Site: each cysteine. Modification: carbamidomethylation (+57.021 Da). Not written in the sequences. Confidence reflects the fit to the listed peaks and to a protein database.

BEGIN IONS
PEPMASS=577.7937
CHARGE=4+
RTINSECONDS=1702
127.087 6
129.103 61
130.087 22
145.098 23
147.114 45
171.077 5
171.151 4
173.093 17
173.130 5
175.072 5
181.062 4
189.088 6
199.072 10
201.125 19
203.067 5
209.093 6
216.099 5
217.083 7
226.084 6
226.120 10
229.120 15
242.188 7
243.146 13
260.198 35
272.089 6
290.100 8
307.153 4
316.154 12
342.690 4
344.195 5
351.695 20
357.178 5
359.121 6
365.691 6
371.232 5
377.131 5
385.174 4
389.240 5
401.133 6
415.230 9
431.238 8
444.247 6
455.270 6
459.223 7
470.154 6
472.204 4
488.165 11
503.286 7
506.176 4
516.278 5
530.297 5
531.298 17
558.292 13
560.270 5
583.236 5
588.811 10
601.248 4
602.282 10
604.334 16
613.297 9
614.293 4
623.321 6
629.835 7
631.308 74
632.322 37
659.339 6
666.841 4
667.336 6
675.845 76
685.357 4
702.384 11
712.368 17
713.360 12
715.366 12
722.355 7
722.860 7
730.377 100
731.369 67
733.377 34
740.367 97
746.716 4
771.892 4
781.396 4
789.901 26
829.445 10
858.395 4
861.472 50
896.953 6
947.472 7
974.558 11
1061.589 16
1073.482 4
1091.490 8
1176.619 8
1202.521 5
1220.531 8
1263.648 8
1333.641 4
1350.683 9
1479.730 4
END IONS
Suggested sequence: ATNKTDVVESSDSIKETNELK
Certainty: 99%
Calculated monoisotopic mass: 2307.1442 Da; Precursor mass error: +0.7 ppm; Explained intensity: 78%; Bond coverage: 18 of 20; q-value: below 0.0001; Protein match: Venom dipeptidyl peptidase 4 (LOC113501552, A0A7E5WD01); Residues: 375-395; Observed mass: 2307.146 Da; Order not shown by the fragments: A1-T2, N3-K4
Peak annotations: 129.103 y1-18; 130.087 y1-17; 145.098 a2; 147.114 y1; 173.093 b2; 173.130 internal SI-28; 175.072 internal SS; 189.088 internal TD-28; 199.072 internal TD-18; 201.125 internal SI; 203.067 internal SD; 216.099 internal TN; 217.083 internal TD; 229.120 internal VE; 242.188 y2-18; 243.146 internal NK; 260.198 y2; 272.089 internal SSD-18; 290.100 internal SSD; 307.153 b6-18^2; 316.154 b6^2; 344.195 internal TNK; 357.178 b7-17^2; 365.691 b7^2; 371.232 y3-18; 377.131 internal SSDS; 389.240 y3; 415.230 b4; 431.238 y7^2; 444.247 internal KTDV; 459.223 internal NKTD; 503.286 y4; 516.278 b5; 531.298 y9^2; 588.811 y10^2; 604.334 y5; 613.297 b6-18; 623.321 y11-18^2; 631.308 b6; 632.322 y11^2; 666.841 y12-18^2; 667.336 y12-17^2; 675.845 y12^2; 702.384 a7; 712.368 b7-18; 715.366 y6-18; 730.377 b7; 733.377 y6; 740.367 y13^2; 789.901 y14^2; 829.445 b8; 861.472 y7; 896.953 y16^2; 947.472 y17^2; 974.558 y8; 1061.589 y9; 1176.619 y10; 1263.648 y11; 1350.683 y12; 1479.730 y13

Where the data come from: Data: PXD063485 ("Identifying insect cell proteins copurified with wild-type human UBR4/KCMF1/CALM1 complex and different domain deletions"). Species sampled: Trichoplusia ni. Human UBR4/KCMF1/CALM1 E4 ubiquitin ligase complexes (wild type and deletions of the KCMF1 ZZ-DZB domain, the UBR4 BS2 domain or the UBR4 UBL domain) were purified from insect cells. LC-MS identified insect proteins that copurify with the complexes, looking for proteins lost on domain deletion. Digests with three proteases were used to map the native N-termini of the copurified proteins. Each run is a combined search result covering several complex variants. Sample conditions: strain: High Five cells; material: purified recombinant human UBR4/KCMF1/CALM1 complex with copurified insect proteins; extract: HisTrap affinity and size-exclusion purification. The peptides result from digestion with trypsin. The instrument in this experiment was Orbitrap Exploris 480; ions were fragmented by HCD.